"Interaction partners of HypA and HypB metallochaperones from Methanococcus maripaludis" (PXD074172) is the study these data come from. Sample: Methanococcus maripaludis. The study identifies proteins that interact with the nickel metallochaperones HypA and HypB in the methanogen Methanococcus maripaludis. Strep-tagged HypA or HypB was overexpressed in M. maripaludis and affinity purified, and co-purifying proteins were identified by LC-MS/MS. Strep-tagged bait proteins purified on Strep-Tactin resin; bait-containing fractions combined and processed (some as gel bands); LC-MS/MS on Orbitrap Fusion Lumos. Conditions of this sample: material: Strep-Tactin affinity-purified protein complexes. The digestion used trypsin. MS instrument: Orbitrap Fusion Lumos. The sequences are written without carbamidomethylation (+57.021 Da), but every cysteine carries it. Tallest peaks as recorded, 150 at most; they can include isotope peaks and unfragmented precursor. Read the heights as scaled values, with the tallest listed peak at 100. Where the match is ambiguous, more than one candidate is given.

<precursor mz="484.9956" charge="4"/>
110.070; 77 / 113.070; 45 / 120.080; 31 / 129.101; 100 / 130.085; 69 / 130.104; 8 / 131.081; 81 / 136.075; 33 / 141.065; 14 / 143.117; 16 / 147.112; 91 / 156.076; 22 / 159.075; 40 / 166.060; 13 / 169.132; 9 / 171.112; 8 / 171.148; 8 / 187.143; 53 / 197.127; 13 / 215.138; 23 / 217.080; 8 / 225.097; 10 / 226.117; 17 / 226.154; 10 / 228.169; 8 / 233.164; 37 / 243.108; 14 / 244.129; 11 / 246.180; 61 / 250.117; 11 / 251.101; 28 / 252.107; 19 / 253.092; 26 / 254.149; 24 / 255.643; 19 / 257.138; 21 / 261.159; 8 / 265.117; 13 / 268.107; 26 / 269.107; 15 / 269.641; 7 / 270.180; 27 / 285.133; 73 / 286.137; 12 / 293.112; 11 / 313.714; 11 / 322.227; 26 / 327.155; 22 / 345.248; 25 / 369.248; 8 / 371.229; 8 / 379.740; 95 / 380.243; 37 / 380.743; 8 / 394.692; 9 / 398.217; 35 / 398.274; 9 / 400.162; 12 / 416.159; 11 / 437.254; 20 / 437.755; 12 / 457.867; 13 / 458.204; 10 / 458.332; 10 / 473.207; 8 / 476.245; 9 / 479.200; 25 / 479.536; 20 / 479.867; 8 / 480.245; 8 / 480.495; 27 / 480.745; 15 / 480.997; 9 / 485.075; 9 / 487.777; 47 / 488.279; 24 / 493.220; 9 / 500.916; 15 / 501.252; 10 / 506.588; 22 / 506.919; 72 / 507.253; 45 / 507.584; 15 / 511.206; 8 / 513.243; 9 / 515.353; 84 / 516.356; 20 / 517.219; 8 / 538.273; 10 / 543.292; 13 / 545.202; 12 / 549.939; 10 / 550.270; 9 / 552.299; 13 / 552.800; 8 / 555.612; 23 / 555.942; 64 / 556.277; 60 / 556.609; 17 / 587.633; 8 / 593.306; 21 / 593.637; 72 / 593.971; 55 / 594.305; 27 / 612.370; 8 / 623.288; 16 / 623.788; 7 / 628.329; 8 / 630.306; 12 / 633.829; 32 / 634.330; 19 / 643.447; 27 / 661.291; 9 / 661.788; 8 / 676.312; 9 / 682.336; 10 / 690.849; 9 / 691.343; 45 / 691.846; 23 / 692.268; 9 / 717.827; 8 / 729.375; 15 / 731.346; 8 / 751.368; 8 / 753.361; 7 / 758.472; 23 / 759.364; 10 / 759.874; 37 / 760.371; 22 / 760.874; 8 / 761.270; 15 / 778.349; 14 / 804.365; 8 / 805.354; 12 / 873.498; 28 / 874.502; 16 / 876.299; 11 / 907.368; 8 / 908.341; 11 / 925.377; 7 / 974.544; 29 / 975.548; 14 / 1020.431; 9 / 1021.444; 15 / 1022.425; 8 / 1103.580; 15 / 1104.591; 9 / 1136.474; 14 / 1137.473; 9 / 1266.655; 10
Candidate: GTLFHN[+0.9840]YETDDKGIVVK
ID confidence: 0.98
Mods: deamidation on N6 | Monoisotopic mass: 1935.9578 Da | Error: -2.3 ppm | Intensity explained: 75% | Cleavages seen: 15 of 16 | Residues the ladder does not order: G1-T2
Annotation: immonium H = 110.070; immonium F = 120.080; y1-H2O+ = 129.101; y1-NH3+ = 130.085; y1-H2O+ isotope = 130.104; a2+ = 131.081; immonium Y = 136.075; b2-H2O+ = 141.065; int(GI-CO) = 143.117; y1+ = 147.112; b2+ = 159.075; int(GI) = 171.112; int(TL-CO) = 187.143; int(TL-H2O) = 197.127; int(TL) = 215.138; int(TD) = 217.080; int(HN[+0.9840]-CO) = 225.097; y2-H2O+ = 228.169; int(LF-CO) = 233.164; int(DK) = 244.129; y2+ = 246.180; int(HN[+0.9840]) = 253.092; b3-H2O+ = 254.149; int(FH-CO) = 257.138; int(LF) = 261.159; int(YE-CO) = 265.117; b5-H2O++ = 269.641; int(GIV) = 270.180; int(FH) = 285.133; int(FH) isotope = 286.137; int(YE) = 293.112; y6-NH3++ = 313.714; y6++ = 322.227; b6-H2O++ = 327.155; y3+ = 345.248; int(GIVV) = 369.248; y7-NH3++ = 371.229; y7++ = 379.740; y7++ isotope = 380.243; y7++ 2nd isotope = 380.743; int(LFH) = 398.217; int(KGIV) = 398.274; int(FHN[+0.9840]) = 400.162; y8++ = 437.254; y8++ isotope = 437.755; y4+ = 458.332; b8-H2O++ = 473.207; precursor-H2O++++ = 480.495; precursor-H2O++++ isotope = 480.745; precursor-H2O++++ 2nd isotope = 480.997; y9++ = 487.777; y9++ isotope = 488.279; y13+++ = 506.919; y13+++ isotope = 507.253; y13+++ 2nd isotope = 507.584; int(LFHN[+0.9840]) = 513.243; y5+ = 515.353; y5+ isotope = 516.356; b5-H2O+ = 538.273; y10-H2O++ = 543.292; y10++ = 552.299; y10++ isotope = 552.800; y14+++ = 555.942; y14+++ isotope = 556.277; y14+++ 2nd isotope = 556.609; y15+++ = 593.637; y15+++ isotope = 593.971; y15+++ 2nd isotope = 594.305; y11++ = 633.829; y11++ isotope = 634.330; y6+ = 643.447; y12-H2O++ = 682.336; y12++ = 691.343; y12++ isotope = 691.846; y7+ = 758.472; y13++ = 759.874; y13++ isotope = 760.371; y13++ 2nd isotope = 760.874; y8+ = 873.498; y8+ isotope = 874.502; y9+ = 974.544; y9+ isotope = 975.548; y10+ = 1103.580; y10+ isotope = 1104.591; y11+ = 1266.655